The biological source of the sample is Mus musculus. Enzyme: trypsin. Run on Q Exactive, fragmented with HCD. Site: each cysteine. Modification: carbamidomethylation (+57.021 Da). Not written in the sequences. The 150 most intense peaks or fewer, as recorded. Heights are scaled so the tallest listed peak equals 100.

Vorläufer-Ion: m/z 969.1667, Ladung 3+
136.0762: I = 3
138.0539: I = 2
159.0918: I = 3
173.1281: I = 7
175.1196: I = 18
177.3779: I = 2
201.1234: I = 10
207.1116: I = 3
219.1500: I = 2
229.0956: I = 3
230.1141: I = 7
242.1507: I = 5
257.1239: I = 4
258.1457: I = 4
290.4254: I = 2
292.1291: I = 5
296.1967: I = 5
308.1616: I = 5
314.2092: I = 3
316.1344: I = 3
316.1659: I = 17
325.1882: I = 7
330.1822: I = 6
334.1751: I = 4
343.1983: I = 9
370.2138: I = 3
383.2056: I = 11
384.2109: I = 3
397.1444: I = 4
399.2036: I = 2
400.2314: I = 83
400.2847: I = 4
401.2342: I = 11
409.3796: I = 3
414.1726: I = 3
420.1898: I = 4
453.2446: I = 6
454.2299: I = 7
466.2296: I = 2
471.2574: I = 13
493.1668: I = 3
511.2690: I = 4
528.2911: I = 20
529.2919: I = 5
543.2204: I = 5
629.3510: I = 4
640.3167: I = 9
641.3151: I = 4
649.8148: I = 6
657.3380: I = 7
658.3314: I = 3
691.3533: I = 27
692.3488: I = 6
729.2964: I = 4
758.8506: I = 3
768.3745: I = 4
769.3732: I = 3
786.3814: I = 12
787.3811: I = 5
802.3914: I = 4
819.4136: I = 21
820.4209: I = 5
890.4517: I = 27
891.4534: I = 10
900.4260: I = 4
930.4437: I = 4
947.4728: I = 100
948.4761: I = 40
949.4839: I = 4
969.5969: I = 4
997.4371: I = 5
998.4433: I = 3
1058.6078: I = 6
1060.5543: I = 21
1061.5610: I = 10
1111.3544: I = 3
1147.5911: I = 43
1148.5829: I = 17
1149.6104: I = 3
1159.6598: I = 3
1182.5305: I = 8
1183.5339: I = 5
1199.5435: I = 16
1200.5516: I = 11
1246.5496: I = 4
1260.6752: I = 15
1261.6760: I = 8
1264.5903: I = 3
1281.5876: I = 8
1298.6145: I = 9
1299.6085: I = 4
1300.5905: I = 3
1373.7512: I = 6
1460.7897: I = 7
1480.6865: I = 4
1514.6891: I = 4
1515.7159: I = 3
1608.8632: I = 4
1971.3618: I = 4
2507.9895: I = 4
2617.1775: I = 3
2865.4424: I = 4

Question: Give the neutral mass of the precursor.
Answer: Take the m/z, subtract 1.00728, multiply what remains by 3, and you get 2904.478 Da.

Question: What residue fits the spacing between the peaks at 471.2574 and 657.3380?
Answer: The gap is 186.0806, which matches tryptophan (W), residue mass 186.0793.

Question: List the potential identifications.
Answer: QTIQWENNGQVFSLLSLGAQYQPQR
How sure: 99%

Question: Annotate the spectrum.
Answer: y(8) at 947.47; y(3) at 400.23; y(10) at 1147.59; y(8)+i at 948.48; y(7) at 890.45; y(5) at 691.35; y(6) at 819.41; y(9) at 1060.55; y(4) at 528.29; y(1) at 175.12; internal VFS-H2O at 316.17; b(10) at 1199.54; y(11) at 1260.68; b(4) at 471.26; b(6) at 786.38; b(10)+i at 1200.55; y(3)-NH3 at 383.21; y(3)+i at 401.23; y(9)+i at 1061.56; y(7)+i at 891.45; internal SL at 201.12; b(11) at 1298.61; b(3) at 343.20; b(5)-NH3 at 640.32; y(11)+i at 1261.68; b(10)-NH3 at 1182.53; b(11)-NH3 at 1281.59; b(2) at 230.11; b(5) at 657.34; b(4)-NH3 at 454.23; y(13) at 1460.79; b(3)-H2O at 325.19; internal SL-CO at 173.13; b(4)-H2O at 453.24; y(12) at 1373.75; b(6)+i at 787.38; b(8)-NH3 at 997.44; internal SLL-H2O at 296.20; b(10)-NH3+i at 1183.53; y(6)+i at 820.42; internal QY at 292.13; internal IQ at 242.15; y(4)+i at 529.29; y(4)-NH3 at 511.27; b(6)-H2O at 768.37; internal QYQ at 420.19; y(8)+2i at 949.48; b(11)+i at 1299.61; y(8)-NH3 at 930.44; internal GAQ at 257.12; y(6)-NH3 at 802.39; internal SLG at 258.15; internal VFS at 334.18; b(5)-NH3+i at 641.32; b(7) at 900.43; b(6)-H2O+i at 769.37; b(8)-NH3+i at 998.44; imm(Y) at 136.08; imm(W) at 159.09; internal NNGQ at 414.17; internal SLL at 314.21; y(3)-NH3+i at 384.21; internal NN at 229.10

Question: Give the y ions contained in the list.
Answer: y1, y3, y4, y5, y6, y7, y8, y9, y10, y11, y12 and y13.

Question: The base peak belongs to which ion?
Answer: The peak at m/z 947.4728 is y(8): the last 8 residues (GAQYQPQR), charge 1+.

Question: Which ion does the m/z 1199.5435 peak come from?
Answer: The signal at m/z 1199.5435 is annotated b(10): the first 10 residues (QTIQWENNGQ), charge 1+.

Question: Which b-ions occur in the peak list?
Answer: b2, b3, b4, b5, b6, b7, b10 and b11.